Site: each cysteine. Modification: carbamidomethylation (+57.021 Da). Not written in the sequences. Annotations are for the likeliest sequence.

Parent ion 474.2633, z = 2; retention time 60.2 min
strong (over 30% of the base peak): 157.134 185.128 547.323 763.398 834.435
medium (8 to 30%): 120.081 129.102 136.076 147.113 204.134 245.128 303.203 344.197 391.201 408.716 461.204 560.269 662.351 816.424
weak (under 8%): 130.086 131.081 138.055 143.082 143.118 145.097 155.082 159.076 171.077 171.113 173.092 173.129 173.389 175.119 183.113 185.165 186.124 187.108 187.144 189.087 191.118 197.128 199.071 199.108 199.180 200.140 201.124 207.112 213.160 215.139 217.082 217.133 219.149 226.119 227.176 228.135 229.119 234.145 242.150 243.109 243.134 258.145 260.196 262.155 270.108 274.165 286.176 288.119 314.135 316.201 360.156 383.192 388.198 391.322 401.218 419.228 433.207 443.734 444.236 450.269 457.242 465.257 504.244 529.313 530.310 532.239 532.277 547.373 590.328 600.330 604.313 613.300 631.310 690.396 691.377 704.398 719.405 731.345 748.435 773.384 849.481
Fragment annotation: 120.081 is immonium F, 129.102 is y1-H2O, 130.086 is y1-NH3, 145.097 is internal AT-CO, 147.113 is y1, 155.082 is internal AT-H2O, 157.134 is a2, 173.092 is internal AT, 185.128 is b2, 186.124 is y2-H2O, 187.108 is y2-NH3, 189.087 is internal TD-CO, 199.071 is internal TD-H2O, 204.134 is y2, 217.082 is internal TD, 217.133 is internal PF-CO, 245.128 is internal PF, 270.108 is internal ATD-H2O, 274.165 is y5 2+, 286.176 is b3, 288.119 is internal ATD, 303.203 is y3, 314.135 is internal TDP, 344.197 is internal PFV, 360.156 is internal DPF, 383.192 is b4-H2O, 401.218 is internal PFVG, 408.716 is y8-H2O 2+, 450.269 is y4, 461.204 is internal TDPF, 465.257 is p-H2O 2+, 547.323 is y5, 662.351 is y6, 763.398 is y7, 816.424 is y8-H2O, 834.435 is y8
Shortlist:
1. IATDPFVGK (0.99)
Modifications: none
Formula: C44H70N10O13
Error: -0.4 ppm
Intensity explained: 70%
Bonds covered: 8 of 8
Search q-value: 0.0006
Neutral mass: 946.512 Da
Stretches of unproven order: none

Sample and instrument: enzyme=trypsin. MS/MS on Orbitrap Fusion, fragmentation by HCD.